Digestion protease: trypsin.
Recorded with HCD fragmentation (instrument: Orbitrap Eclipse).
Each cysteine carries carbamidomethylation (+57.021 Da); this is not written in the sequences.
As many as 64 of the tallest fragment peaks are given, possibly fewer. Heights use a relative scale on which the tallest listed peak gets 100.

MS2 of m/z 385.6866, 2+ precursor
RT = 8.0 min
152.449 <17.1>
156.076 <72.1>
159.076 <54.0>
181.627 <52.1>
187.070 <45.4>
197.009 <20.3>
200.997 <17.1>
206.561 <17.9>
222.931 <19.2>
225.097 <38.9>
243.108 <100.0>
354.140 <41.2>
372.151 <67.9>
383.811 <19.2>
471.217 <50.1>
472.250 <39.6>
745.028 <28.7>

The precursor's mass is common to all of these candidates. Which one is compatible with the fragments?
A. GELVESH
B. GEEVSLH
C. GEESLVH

Result: A, GELVESH.

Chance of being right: 99%
Fragment assignments: 156.076 y1, 159.076 a2, 187.070 b2, 225.097 y2-18, 243.108 y2, 354.140 y3-18, 372.151 y3, 471.217 y4